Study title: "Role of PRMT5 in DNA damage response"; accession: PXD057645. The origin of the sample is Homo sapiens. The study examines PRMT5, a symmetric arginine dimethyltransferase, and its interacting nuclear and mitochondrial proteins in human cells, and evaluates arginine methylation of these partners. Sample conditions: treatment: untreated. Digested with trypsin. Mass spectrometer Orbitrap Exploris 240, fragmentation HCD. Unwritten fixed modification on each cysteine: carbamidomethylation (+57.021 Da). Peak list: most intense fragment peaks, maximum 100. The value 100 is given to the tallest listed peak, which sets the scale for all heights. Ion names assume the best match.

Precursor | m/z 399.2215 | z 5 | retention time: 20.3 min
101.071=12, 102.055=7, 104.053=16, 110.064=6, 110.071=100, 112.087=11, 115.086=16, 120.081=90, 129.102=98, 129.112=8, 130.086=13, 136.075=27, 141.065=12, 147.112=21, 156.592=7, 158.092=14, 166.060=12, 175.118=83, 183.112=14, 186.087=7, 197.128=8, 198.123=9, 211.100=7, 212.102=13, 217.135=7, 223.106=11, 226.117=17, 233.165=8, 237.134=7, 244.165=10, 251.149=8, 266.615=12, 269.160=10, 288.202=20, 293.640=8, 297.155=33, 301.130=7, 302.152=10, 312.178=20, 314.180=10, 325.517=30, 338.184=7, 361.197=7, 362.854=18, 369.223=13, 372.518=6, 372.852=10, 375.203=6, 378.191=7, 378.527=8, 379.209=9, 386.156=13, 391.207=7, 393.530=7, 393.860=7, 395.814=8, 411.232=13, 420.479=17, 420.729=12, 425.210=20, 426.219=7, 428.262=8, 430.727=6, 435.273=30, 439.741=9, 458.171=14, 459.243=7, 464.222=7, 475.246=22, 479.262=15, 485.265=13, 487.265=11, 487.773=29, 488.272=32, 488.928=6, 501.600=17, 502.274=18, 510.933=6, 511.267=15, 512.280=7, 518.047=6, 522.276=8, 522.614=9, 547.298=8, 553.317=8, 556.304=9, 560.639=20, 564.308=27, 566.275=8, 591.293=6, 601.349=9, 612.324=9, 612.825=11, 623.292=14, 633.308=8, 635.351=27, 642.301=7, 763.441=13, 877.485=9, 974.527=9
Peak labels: 175.118 -> y(1); 288.202 -> y(2); 435.273 -> y(3); 564.308 -> y(4); 635.351 -> y(5); 763.441 -> y(6); 877.485 -> y(7); 974.527 -> y(8); 487.773 -> y(8)++; 325.517 -> y(8)+++; 556.304 -> y(9)++; 485.265 -> y(12)+++; 314.180 -> b(3); 411.232 -> b(4); 158.092 -> y(1)-NH3; 430.727 -> y(7)-NH3++; 479.262 -> y(8)-NH3++; 183.112 -> b(2)-NH3; 297.155 -> b(3)-NH3; 395.814 -> prec-NH3^5; 186.087 -> int AN; 198.123 -> int PQ-CO; 212.102 -> int NP; 226.117 -> int PQ; 237.134 -> int VH; 101.071 -> imm(Q); 102.055 -> imm(E); 110.071 -> imm(H); 112.087 -> imm(R-NH3); 120.081 -> imm(F); 129.112 -> imm(R); 488.272 -> y(8)++ isotope
ID: KANPQDKVHPNKAEFIR
ID confidence: secure, 99%
Mods: none
Formula: C88H142N28O25
Error: +0.5 ppm
Backbone bonds with an ion: 12 of 16
Protein match: ARF GTPase-activating protein GIT2 (GIT2, Q14161)
Location: 92-108
Protein's organism: Homo sapiens
Precursor neutral mass: 1991.071 Da